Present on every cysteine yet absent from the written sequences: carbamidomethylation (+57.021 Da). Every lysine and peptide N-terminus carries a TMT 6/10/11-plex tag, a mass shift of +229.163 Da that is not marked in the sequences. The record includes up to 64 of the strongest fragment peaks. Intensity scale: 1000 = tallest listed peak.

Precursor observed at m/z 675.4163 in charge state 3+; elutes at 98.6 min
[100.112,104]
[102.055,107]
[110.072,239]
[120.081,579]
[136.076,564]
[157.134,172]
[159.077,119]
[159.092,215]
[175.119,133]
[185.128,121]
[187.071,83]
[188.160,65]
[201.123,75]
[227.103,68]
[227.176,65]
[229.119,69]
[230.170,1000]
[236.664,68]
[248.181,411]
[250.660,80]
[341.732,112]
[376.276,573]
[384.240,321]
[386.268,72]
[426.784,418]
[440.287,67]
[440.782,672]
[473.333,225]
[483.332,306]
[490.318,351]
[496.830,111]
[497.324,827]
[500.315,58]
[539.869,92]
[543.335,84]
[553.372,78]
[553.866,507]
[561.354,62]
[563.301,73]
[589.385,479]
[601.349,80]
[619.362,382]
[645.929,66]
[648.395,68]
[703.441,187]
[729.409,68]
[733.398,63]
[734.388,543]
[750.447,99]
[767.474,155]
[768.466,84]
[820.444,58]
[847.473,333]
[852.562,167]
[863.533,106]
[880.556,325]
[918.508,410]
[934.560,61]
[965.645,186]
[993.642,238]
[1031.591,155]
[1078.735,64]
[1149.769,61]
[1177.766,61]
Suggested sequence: RNPLGLIIALDENK [99%]
PTMs: only the fixed ones; Molecular formula: C85[13C]8H160N22[15N]2O25; Explained intensity: 66%; Bonds covered: 11 of 13; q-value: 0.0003; Protein match: Maltase-glucoamylase (MGAM, A0ABI0NWJ5); Taxon: Bos taurus; Neutral mass: 2023.227 Da
Fragment ions: 230.170 is whole tag, 497.324 is b_7²⁺, 440.782 is b_6²⁺, 376.276 is y_1, 734.388 is y_4, 553.866 is b_8²⁺, 589.385 is b_9²⁺, 918.508 is y_6, 619.362 is y_3, 490.318 is y_2, 847.473 is y_5, 880.556 is b_6, 384.240 is b_5²⁺, 993.642 is b_7, 703.441 is b_11²⁺, 965.645 is a_7, 157.134 is int(IA-CO), 852.562 is a_6, 767.474 is b_5, 1031.591 is y_7, 185.128 is int(IA), 102.055 is E immonium, 863.533 is b_6-NH3, 750.447 is b_5-NH3, 250.660 is b_2²⁺, 601.349 is y_3-H2O, 201.123 is int(LD-CO), 386.268 is b_1, 229.119 is int(LD), 645.929 is b_10²⁺, 227.176 is int(LI), 1149.769 is a_9, 1177.766 is b_9, 500.315 is b_2

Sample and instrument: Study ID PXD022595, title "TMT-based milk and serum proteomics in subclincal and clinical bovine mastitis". Origin (species): Bos taurus. Naturally occurring bovine mastitis was studied by quantifying milk and serum proteome changes in healthy cows, cows with subclinical mastitis and cows with clinical mastitis. Samples from individual cows were TMT sixplex labelled together with a pooled internal standard and analysed by shotgun LC-MS/MS; these runs are the serum sets. The sample: material: serum. Digestion: trypsin. Which instrument? Q Exactive.